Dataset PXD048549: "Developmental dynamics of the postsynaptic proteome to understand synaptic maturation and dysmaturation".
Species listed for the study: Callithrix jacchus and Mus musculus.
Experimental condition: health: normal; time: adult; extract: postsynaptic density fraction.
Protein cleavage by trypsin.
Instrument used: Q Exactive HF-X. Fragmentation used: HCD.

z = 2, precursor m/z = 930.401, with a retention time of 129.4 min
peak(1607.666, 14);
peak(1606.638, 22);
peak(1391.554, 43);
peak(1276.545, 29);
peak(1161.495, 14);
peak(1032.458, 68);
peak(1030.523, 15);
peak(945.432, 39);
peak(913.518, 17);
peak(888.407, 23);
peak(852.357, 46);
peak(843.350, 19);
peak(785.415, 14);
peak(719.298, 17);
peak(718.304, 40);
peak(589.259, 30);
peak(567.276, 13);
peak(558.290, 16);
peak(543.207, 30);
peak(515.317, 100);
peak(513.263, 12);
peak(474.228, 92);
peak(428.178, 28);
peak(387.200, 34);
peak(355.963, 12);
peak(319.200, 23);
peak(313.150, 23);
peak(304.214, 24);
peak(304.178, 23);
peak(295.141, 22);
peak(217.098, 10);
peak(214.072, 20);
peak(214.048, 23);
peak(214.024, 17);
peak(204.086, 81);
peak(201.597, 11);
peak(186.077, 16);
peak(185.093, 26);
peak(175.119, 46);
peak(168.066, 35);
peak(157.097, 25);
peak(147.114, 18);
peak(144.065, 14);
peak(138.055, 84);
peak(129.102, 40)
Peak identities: 175.119 is y1 +R; 387.200 is y3 +PD; 474.228 is y4 +S; 589.259 is y5 +D; 718.304 is y6 +E; 888.407 is y8 +GI; 945.432 is y9 +G; 1032.458 is y10 +S; 1161.495 is y11 +E; 1276.545 is y12 +D; 1391.554 is y13 +D; 1606.638 is y15 +SQ; 852.357 is y16 2+ +P; 157.097 is b2 +GV; 843.350 is y16-H2O 2+; 129.102 is a2; 185.093 is PS internal; 295.141 is PSQ-H2O internal; 313.150 is PSQ internal; 428.178 is PSQD internal; 543.207 is PSQDD internal
Possible identities:
1. GVPSQDDESGGIEDSPDR	almost certain
PTMs: none
Calculated mass: 1858.7817 Da
Bonds covered: 13 of 17
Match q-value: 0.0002
Organism: Callithrix jacchus